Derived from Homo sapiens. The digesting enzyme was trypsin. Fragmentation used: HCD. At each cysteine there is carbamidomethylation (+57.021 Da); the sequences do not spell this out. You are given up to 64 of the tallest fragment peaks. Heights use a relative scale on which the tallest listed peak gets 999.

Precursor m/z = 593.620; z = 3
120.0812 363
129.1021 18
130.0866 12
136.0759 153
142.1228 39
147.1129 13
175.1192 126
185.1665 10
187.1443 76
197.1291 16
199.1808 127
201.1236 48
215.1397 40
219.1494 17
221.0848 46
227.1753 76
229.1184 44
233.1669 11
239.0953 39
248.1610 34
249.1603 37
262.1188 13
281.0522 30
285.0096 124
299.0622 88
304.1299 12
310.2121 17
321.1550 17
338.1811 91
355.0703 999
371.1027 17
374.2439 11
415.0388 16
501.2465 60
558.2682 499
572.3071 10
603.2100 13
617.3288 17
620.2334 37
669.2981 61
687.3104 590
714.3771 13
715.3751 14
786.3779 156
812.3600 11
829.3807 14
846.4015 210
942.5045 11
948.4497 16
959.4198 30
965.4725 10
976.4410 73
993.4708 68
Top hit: LIFNENDFVEGYYR (prob. 0.99)
Elemental formula: C83H115N19O25
Calculated monoisotopic mass: 1777.8312 Da
Explained intensity: 60%
Bond coverage: 10 of 13
Source protein: Chondroitin sulfate N-acetylgalactosaminyltransferase 2 (CSGALNACT2, Q8N6G5)
Protein's organism: Homo sapiens
Stretches of unproven order: N4-E5, N6-D7
What each peak is: y1 = 175.1192, y2 = 338.1811, y3 = 501.2465, y4 = 558.2682, y5 = 687.3104, y6 = 786.3779, b2 = 227.1753, b3 = 374.2439, b5 = 617.3288, b7 = 846.4015, b8 = 993.4708, y2-NH3 = 321.1550, y5-H2O = 669.2981, b7-NH3 = 829.3807, b8-NH3 = 976.4410, a2 = 199.1808, a8 = 965.4725, VE-CO internal = 201.1236, VE internal = 229.1184, FN internal = 262.1188, immonium F = 120.0812, immonium Y = 136.0759